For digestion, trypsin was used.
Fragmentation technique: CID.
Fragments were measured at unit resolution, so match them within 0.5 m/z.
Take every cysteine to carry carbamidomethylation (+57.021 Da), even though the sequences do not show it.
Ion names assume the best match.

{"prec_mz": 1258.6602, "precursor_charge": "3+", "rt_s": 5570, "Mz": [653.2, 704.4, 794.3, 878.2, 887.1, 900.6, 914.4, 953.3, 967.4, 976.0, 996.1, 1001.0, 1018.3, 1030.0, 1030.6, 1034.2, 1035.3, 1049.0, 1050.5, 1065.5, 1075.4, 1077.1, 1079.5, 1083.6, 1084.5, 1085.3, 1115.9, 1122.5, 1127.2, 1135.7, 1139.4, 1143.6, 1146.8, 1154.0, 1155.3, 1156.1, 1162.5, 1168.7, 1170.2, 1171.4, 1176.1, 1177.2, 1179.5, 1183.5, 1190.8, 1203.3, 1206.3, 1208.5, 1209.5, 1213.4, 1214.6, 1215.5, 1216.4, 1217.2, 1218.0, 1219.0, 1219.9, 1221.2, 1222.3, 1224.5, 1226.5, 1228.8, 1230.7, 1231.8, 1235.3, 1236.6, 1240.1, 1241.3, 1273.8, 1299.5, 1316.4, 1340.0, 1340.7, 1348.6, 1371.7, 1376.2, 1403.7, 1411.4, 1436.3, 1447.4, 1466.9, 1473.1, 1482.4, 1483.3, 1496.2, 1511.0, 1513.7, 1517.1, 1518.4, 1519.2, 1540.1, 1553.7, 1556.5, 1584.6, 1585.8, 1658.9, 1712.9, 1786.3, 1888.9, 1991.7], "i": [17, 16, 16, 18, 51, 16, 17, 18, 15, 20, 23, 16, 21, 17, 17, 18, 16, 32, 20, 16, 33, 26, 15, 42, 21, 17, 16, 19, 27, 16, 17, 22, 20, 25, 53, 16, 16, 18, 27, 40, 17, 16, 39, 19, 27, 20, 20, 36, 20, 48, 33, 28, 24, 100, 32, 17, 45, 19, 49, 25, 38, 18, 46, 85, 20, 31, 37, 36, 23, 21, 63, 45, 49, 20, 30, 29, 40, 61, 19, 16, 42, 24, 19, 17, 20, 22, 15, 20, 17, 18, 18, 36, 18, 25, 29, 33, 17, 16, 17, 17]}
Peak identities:
704.4,y6
900.6,y8 +PV
887.1,y18^2
1155.3,y23^2
1340.7,y26^2 +ELK
1376.2,y27^2 +A
1411.4,y28^2 +A
1482.4,y30^2 +AA
1553.7,y32^2 +AA
1235.3,y38^3
953.3,b11
1224.5,b14 +AAE
1143.6,b24^2
1585.8,b34^2
794.3,b9-NH3
1050.5,y21^2 or b22^2
1206.3,b26-H2O^2 or y37^3
Best hit: ASANPLDAAAAAAELKPLLVNPEGSGSGGDEPVVFGLLR [90%]
Modified residues: none
Molecular formula: C166H269N45O55
Explained intensity: 19%
Cleavages seen: 13 of 38
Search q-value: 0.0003